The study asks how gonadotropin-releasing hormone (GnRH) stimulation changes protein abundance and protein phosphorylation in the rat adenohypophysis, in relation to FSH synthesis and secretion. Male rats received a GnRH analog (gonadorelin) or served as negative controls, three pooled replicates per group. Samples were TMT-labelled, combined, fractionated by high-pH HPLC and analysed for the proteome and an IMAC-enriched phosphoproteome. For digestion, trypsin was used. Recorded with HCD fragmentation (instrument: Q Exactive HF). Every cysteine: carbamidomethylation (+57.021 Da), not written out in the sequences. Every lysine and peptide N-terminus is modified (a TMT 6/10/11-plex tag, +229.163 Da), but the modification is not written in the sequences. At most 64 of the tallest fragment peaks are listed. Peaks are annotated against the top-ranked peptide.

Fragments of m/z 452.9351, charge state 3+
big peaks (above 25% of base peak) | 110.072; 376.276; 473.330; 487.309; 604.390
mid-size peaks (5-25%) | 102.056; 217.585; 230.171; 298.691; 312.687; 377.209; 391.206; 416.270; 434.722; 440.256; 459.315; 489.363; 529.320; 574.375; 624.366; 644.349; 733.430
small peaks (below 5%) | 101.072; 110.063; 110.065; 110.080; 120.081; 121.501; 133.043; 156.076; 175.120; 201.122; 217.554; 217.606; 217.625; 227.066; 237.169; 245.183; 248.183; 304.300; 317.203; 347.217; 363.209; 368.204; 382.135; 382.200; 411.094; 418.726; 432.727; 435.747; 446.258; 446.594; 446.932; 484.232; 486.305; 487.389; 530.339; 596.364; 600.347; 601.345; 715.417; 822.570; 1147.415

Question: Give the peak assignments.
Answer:
376.28,y1 +K
489.36,y2 +I
245.18,y2++
604.39,y3 +D
733.43,y4 +E
435.75,y5++ +H
317.20,b1 +S
416.27,b2 +V
487.31,b3 +A
624.37,b4 +H
312.69,b4++
377.21,b5++ +E
434.72,b6++ +D
715.42,y4-H2O
368.20,b5-H2O++
459.32,a3
446.93,prec-H2O+++
382.14,int. HED
102.06,E immonium
110.07,H immonium
230.17,cleaved tag

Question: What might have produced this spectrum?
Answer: SVAHEDIK, 99%

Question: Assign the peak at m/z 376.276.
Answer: You are looking at y1 at m/z 376.276, which corresponds to the last residue (K), charge 1+.

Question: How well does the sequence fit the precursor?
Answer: The theoretical m/z is 452.9344, which gives an error of +1.5 ppm.

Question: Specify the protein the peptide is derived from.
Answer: Tyrosine-protein phosphatase non-receptor type 23 (Ptpn23, F1M951), residues 104 to 111.